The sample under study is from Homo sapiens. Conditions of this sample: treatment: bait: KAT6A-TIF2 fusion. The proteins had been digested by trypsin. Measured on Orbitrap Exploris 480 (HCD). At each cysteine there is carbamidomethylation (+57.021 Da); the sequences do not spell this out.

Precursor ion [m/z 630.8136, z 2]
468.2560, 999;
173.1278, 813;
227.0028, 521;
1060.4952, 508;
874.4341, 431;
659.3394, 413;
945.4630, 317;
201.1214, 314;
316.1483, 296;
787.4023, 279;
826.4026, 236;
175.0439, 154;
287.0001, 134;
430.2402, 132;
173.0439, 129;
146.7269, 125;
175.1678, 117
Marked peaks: y4 (430.2402); y7 (659.3394); y8 (787.4023); y9 (874.4341); y10 (945.4630); y11 (1060.4952); b2 (201.1214); b3 (316.1483); a2 (173.1278)
Interpretation: SLDASQGTATGPR (0.99)
Theoretical neutral mass: 1259.6106 Da; Matched intensity: 59%; Cleavages seen: 6 of 12; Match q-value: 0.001; From protein: Pyruvate dehydrogenase protein X component, mitochondrial (PDHX, O00330); Position in protein: 196-208; Termini: one end was not made by the enzyme